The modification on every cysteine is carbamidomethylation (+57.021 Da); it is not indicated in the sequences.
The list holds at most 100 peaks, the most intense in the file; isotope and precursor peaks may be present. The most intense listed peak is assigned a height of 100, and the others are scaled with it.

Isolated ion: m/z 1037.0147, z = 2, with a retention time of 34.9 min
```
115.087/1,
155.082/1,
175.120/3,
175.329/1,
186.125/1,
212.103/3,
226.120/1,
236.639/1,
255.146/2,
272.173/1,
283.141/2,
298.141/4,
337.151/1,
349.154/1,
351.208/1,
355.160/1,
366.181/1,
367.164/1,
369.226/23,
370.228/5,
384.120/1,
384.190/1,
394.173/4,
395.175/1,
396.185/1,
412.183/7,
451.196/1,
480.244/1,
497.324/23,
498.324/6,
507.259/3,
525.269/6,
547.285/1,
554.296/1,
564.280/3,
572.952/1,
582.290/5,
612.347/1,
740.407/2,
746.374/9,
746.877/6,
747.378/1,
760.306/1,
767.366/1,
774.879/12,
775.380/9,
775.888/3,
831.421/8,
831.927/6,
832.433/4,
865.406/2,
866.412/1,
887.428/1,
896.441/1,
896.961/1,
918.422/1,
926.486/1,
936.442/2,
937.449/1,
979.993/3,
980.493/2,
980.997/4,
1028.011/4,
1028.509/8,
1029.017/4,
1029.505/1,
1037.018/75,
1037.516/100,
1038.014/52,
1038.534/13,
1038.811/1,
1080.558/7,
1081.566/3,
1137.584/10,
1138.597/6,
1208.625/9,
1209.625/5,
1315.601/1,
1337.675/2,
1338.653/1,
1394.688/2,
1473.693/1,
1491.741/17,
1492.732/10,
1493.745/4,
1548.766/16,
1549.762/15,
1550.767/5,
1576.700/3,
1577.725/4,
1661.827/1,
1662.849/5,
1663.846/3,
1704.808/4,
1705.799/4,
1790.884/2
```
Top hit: GGPAELGPGEAGPGWQDKPPR (confidence 99%)
Mods: none
Source protein: Protein Smaug homolog 2 (SAMD4B, Q5PRF9)
Residues: 176-196
Residues the ladder does not order: P13-G14
Fragment assignments: 155.082 internal GP, 175.120 y1, 212.103 b3, 226.120 internal GPA, 255.146 y2-17, 272.173 y2, 283.141 b4, 298.141 internal PAE, 355.160 internal GPAE, 369.226 y3, 370.228 y3 isotope, 384.190 a5, 394.173 b5-18, 395.175 b5-18 isotope, 412.183 b5, 497.324 y4, 498.324 y4 isotope, 507.259 b6-18, 525.269 b6, 554.296 a7, 564.280 b7-18, 582.290 b7, 612.347 y5, 740.407 y6, 746.374 y14^2+, 746.877 y14^2+ isotope, 747.378 y14^2+ 2nd isotope, 774.879 y15^2+, 775.380 y15^2+ isotope, 775.888 y15^2+ 2nd isotope, 831.421 y16^2+, 831.927 y16^2+ isotope, 832.433 y16^2+ 2nd isotope, 865.406 b10, 866.412 b10 isotope, 887.428 y17-17^2+, 918.422 b11-18, 926.486 y7, 936.442 b11, 937.449 b11 isotope, 979.993 y19^2+, 980.493 y19^2+ isotope, 1028.011 parent-18^2+, 1028.509 parent-17^2+, 1029.017 parent-17^2+ isotope, 1037.018 parent^2+, 1037.516 parent^2+ isotope, 1038.014 parent^2+ 2nd isotope, 1080.558 y9, 1081.566 y9 isotope, 1137.584 y10, 1138.597 y10 isotope, 1208.625 y11, 1209.625 y11 isotope, 1315.601 b15-18, 1337.675 y12, 1394.688 y13, 1491.741 y14, 1492.732 y14 isotope, 1493.745 y14 2nd isotope, 1548.766 y15, 1549.762 y15 isotope, 1550.767 y15 2nd isotope, 1576.700 b17, 1661.827 y16, 1704.808 b18, 1705.799 b18 isotope, 1790.884 y17

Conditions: Material from Homo sapiens was analysed. Frag. method: HCD.